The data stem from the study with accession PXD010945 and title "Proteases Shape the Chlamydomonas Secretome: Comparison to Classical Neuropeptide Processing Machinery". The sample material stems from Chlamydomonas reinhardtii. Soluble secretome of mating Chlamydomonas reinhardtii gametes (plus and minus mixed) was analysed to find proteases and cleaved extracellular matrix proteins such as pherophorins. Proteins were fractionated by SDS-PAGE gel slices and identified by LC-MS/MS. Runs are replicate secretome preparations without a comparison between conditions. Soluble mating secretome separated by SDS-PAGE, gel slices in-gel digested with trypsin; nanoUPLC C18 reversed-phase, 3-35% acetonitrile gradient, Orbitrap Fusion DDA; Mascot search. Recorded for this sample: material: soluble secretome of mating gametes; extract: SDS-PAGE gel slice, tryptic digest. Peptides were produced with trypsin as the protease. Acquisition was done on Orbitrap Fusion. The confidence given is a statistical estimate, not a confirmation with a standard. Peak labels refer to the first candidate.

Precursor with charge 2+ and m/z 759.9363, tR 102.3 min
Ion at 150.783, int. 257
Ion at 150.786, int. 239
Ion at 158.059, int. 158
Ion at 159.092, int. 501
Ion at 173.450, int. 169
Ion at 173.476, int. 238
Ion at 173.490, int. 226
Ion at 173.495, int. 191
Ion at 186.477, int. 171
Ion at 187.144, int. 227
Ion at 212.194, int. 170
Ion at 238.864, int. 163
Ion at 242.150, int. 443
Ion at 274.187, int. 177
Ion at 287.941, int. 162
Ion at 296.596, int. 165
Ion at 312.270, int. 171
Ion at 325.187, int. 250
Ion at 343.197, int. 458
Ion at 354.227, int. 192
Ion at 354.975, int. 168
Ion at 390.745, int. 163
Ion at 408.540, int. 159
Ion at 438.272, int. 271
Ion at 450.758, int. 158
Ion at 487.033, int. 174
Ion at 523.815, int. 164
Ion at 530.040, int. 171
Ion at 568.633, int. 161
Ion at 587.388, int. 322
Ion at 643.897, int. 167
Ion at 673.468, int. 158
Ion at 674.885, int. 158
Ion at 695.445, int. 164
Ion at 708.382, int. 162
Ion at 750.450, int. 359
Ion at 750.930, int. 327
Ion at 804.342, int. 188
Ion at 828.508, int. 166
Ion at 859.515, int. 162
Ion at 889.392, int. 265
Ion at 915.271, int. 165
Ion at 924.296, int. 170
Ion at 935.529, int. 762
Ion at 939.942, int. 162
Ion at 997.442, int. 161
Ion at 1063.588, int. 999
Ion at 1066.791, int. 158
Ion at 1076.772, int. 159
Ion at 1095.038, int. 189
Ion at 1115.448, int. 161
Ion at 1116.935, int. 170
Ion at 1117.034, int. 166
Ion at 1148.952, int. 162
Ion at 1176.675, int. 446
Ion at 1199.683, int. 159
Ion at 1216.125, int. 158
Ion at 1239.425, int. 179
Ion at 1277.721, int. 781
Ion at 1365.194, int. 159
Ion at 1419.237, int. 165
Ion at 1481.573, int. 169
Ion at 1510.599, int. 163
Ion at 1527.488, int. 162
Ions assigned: {"y2": 274.19, "y5": 587.39, "y6": 750.45, "y8": 935.53, "y9": 1063.59, "y10": 1176.68, "y11": 1277.72, "b2": 242.15, "b3": 343.20, "b3-H2O": 325.19, "b4-H2O": 438.27, "parent-H2O^2+": 750.93}
Suggested sequence: IQTIQNAYSLLVR
Confidence: 0.99
Modified residues: none
Chemical formula: C68H115N19O20
Bonds covered: 7 of 12
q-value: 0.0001
From protein: NADP-dependent oxidoreductase domain-containing protein (CHLRE_10g461900v5, A0A2K3DBZ5)
Species: Chlamydomonas reinhardtii
Stretches of unproven order: I1-Q2, N6-A7, S9-L11, V12-R13